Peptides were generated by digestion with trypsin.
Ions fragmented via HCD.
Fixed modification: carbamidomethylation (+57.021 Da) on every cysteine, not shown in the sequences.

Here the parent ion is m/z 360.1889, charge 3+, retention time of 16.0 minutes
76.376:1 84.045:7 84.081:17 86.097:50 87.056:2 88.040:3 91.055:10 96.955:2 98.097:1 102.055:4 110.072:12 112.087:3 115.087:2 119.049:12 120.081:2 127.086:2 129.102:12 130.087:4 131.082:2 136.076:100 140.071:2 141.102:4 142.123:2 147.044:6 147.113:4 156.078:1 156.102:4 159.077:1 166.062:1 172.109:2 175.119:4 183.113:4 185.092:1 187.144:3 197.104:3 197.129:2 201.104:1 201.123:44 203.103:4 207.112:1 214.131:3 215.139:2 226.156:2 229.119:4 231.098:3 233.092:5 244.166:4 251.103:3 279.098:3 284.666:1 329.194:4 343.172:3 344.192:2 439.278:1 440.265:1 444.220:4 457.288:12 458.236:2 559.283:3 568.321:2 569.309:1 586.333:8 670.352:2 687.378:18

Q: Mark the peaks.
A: Imm-E-H2O 84.045; Imm-K-NH3 84.081; Imm-L/I 86.097; Imm-D 88.040; Imm-E 102.055; Imm-R-NH3 112.087; y1-H2O 129.102; y1-NH3 130.087; Imm-Y 136.076; y1 147.113; int. IT-CO 187.144; int. IT-H2O 197.129; int. DI-CO 201.123; int. TE-CO 203.103; int. GR 214.131; int. IT 215.139; y2-H2O 226.156; int. DI 229.119; int. TE 231.098; y2 244.166; a2 251.103; b2 279.098; y5-H2O++ 284.666; int. EGR 343.172; y6++ 344.192; y4-H2O 439.278; y4-NH3 440.265; int. TEGR 444.220; y4 457.288; y5-H2O 568.321; y5-NH3 569.309; y5 586.333; y6-NH3 670.352; y6 687.378

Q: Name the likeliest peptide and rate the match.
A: {"YDITEGRPK": 0.99}

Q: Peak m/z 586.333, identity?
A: You are looking at y5 at m/z 586.333, which corresponds to the last 5 residues (EGRPK), charge 1+.

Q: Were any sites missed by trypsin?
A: None present.